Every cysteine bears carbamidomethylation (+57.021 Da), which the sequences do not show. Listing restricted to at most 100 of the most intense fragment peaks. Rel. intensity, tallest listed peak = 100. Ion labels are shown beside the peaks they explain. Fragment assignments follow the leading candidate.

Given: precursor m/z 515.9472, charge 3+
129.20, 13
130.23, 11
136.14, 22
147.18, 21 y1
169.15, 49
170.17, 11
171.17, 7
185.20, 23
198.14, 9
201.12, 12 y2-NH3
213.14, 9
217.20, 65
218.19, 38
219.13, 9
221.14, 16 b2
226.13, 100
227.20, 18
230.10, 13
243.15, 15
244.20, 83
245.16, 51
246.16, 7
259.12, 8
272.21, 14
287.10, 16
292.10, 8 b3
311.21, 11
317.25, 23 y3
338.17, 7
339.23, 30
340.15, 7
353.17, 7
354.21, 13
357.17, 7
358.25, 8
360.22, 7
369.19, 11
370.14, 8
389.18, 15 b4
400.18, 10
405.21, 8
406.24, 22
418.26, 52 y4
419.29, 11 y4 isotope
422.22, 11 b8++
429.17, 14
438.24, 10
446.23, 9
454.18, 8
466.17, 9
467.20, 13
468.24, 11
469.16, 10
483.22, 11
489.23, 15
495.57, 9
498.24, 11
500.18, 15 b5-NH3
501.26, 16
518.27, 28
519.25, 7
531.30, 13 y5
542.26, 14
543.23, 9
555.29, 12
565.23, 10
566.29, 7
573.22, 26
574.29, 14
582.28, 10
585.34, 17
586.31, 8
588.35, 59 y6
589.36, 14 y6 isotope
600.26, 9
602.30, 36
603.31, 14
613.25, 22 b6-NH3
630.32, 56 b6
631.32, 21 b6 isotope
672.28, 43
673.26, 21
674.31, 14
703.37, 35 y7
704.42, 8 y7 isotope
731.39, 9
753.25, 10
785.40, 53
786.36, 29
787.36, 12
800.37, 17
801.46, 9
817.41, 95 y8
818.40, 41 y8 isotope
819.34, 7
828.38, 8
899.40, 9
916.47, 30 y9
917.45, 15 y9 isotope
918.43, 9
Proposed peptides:
1) YGAPQIVNDGITVAK (0.99)
Monoisotopic mass: 1544.8199 Da; Error: -0.1 ppm; Bond coverage: 11 of 14; Source protein: Chaperonin GroEL 1 (groEL1, Q119S1); Residues: 43-57; Residues the ladder does not order: Y1-G2, Q5-I6, V13-A14

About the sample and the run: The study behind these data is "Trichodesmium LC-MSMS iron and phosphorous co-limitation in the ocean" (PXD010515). The sample derives from Trichodesmium erythraeum IMS101. Sample conditions: strain: IMS101. The digest was prepared with trypsin. Instrument: Orbitrap Fusion. Fragment masses are of low resolution, good to about 0.5 m/z.